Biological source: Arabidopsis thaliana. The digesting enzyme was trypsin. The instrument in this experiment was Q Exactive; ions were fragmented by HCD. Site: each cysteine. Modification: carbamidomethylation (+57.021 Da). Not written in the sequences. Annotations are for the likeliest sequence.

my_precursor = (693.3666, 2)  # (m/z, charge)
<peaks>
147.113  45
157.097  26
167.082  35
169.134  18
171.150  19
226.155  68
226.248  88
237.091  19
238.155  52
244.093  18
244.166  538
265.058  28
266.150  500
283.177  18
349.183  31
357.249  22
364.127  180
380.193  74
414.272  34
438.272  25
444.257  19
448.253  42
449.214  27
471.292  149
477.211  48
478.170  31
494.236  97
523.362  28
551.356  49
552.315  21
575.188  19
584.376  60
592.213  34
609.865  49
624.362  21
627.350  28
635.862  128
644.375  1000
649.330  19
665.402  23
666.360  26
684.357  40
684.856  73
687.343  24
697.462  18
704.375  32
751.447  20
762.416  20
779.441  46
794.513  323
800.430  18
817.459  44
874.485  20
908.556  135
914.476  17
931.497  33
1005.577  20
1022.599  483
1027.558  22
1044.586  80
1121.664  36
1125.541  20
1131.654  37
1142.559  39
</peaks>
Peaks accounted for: y1 = 147.113; b2-H3PO4 = 167.082; y2-H2O = 226.155; y2 = 244.166; b2 = 265.058; b3-H3PO4 = 266.150; y3 = 357.249; b3 = 364.127; b4-H3PO4 = 380.193; y4 = 414.272; int(NPLL) = 438.272; y5 = 471.292; b4 = 478.170; b5-H3PO4 = 494.236; int(PLLGGI) = 551.356; b5-NH3 = 575.188; y6 = 584.376; b5 = 592.213; y12^2 = 609.865; p-H3PO4^2 = 644.375; p-H2O^2 = 684.357; p-NH3^2 = 684.856; y7 = 697.462; b7-H3PO4 = 704.375; y8 = 794.513; b8-H3PO4 = 817.459; b9-H3PO4 = 874.485; y9 = 908.556; b10-H3PO4 = 931.497; y10-NH3 = 1005.577; y10 = 1022.599; b11-H3PO4 = 1044.586; y11 = 1121.664; b11-NH3 = 1125.541; b11 = 1142.559
Shortlist:
- S[Phospho]PVNNPLLGGIPK (very strong)
Mods: phosphorylation on S1; Mass error: +5.1 ppm; Share of listed intensity explained: 83%; Cleavages seen: 12 of 12; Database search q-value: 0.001; Specificity: one end was not made by the enzyme